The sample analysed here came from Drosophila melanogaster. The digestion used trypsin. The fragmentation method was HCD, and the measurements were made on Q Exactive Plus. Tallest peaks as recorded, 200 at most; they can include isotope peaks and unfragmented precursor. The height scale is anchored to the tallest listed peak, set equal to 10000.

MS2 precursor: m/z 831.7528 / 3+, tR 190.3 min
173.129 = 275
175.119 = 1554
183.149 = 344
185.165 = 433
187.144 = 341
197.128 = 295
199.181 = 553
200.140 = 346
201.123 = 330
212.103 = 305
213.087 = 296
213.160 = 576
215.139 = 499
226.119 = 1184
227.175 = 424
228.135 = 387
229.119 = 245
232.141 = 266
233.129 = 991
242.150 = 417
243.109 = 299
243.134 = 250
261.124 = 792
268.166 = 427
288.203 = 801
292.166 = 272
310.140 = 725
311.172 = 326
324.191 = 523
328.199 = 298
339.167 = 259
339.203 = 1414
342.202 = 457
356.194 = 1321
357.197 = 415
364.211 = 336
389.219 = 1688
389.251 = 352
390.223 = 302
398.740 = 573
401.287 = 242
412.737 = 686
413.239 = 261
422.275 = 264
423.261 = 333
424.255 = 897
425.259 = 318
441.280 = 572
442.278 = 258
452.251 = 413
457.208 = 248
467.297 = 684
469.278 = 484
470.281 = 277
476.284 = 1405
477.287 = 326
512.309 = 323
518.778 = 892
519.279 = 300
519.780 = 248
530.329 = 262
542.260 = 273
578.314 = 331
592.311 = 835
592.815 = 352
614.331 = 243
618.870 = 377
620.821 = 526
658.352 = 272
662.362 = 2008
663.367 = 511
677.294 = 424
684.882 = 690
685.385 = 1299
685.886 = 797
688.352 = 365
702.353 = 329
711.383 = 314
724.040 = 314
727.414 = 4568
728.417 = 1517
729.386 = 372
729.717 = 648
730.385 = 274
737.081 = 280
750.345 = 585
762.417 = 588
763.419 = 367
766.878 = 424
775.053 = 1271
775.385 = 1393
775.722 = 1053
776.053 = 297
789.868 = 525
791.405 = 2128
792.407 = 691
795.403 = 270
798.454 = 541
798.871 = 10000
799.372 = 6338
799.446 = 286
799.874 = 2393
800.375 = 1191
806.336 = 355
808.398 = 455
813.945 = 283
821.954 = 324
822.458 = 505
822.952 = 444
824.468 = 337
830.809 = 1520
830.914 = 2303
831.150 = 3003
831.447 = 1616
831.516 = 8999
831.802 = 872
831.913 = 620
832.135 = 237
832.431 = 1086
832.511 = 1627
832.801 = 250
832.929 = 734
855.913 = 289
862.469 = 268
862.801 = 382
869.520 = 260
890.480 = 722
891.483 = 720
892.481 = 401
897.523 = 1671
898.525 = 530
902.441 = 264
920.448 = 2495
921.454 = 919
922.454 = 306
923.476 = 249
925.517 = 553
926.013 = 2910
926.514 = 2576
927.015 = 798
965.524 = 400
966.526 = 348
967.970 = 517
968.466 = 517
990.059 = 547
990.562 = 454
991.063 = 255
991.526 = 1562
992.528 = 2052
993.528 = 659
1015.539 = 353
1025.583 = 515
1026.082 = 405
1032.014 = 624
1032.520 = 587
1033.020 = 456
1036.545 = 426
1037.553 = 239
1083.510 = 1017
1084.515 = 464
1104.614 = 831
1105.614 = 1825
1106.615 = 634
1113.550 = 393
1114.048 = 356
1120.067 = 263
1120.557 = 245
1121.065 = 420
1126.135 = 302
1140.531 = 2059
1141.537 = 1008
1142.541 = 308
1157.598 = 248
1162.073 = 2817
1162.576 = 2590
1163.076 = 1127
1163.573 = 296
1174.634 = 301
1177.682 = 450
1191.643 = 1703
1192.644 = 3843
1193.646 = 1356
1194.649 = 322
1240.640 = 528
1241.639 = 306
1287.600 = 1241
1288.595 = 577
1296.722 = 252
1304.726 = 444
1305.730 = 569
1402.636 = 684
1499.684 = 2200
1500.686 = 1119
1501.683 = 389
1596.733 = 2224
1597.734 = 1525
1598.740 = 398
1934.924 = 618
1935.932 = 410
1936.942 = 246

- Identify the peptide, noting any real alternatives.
  #1 VAPYKPQLPPDFGYEEWSTLR	very strong, 99%

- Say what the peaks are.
  798.871,y13++
799.372,y13++ iso1
727.414,internal PYKPQL
1162.073,y19++
1162.576,y19++ iso1
920.448,y7
799.874,y13++ iso2
1596.733,y13
1499.684,y12
791.405,y6
1140.531,y9
662.362,y5
389.219,internal PYK
897.523,b8
175.119,y1
1597.734,y13 iso1
728.417,internal PYKPQL iso1
339.203,internal PQL
476.284,y4
775.385,y19+++ iso1
775.053,y19+++
1287.600,y10
800.375,y13++ iso3
1163.076,y19++ iso2
1500.686,y12 iso1
775.722,y19+++ iso2
1083.510,y8
1141.537,y9 iso1
921.454,y7 iso1
288.203,y2
310.140,internal PPD
792.407,y6 iso1
467.297,internal KPQL
1402.636,y11
1032.014,y17++
1934.924,y16
1032.520,y17++ iso1
750.345,y12++
1288.595,y10 iso1
898.525,b8 iso1
789.868,y13-H2O++
967.970,y16++
968.466,y16++ iso1
663.367,y5 iso1
1084.515,y8 iso1
1033.020,y17++ iso2
268.166,b3
677.294,internal PPDFGY
1935.932,y16 iso1
1598.740,y13 iso2
1113.550,y18++
1501.683,y12 iso2
1114.048,y18++ iso1
389.251,y3
477.287,y4 iso1
1142.541,y9 iso2
922.454,y7 iso2
390.223,internal PYK iso1
776.053,y19+++ iso3
1163.573,y19++ iso3
542.260,y8++
902.441,y7-H2O
869.520,a8
457.208,internal PPDF
1936.942,y16 iso2
614.331,internal PYKPQ